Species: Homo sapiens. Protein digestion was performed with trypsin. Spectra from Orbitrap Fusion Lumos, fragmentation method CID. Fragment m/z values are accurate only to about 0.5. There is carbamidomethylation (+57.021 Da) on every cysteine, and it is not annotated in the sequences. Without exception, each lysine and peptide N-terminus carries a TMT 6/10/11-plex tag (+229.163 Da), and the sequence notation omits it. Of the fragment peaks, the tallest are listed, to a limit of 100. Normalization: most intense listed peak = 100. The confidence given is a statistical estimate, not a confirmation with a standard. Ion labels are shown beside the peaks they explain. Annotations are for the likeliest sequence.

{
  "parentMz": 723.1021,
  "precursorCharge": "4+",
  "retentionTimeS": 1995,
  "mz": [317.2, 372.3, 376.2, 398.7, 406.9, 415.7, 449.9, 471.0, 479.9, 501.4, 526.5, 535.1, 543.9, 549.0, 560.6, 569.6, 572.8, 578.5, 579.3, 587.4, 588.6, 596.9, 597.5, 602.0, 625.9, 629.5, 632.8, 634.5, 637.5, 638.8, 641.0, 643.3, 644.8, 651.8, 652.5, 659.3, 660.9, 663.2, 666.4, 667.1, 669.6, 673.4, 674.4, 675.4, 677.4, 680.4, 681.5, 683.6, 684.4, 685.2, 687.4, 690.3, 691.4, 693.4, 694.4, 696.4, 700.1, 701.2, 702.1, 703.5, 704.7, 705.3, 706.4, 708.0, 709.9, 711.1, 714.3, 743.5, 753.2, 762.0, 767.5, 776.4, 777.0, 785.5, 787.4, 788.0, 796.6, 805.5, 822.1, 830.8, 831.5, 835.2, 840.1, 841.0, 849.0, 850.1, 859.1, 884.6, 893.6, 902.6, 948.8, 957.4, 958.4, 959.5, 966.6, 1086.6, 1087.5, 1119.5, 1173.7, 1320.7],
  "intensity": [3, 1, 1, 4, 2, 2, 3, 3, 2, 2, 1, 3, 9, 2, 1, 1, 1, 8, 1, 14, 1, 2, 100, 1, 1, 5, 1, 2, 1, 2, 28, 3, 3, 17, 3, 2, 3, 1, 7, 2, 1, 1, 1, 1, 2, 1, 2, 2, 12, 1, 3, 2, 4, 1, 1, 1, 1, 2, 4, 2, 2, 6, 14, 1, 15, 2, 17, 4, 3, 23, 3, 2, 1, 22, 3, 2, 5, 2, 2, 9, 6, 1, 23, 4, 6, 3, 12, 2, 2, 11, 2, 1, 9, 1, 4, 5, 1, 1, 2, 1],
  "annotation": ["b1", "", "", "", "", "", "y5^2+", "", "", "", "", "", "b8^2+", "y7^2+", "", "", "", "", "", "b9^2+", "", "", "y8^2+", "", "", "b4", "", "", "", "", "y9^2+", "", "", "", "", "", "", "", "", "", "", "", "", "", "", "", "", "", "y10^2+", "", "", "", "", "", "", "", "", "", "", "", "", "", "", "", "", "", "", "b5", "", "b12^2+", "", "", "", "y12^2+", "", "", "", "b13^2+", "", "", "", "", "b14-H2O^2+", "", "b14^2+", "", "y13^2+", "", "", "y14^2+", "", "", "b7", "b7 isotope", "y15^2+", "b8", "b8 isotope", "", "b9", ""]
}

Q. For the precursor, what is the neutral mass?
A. Neutral mass = 4 × (m/z − 1.00728) = 2888.379 Da.

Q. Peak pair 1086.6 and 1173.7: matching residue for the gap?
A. The residue mass of serine (S) is 87.0, which matches the gap of 87.1.

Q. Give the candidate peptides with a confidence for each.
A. SPSQNSQQSFDSSSPPTPQCHK
Estimated confidence: 0.99
Lower-ranked matches: none close

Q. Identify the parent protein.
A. Breakpoint cluster region protein (BCR, P11274), residues 369 to 390.

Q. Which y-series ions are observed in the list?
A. y5, y7, y8, y9, y10, y12, y13, y14 and y15.

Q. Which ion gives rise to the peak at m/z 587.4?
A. The signal at m/z 587.4 corresponds to b9^2+, namely the first 9 residues (SPSQNSQQS), charge 2+.

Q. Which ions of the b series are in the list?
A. b1, b4, b5, b7, b8, b9, b12, b13 and b14.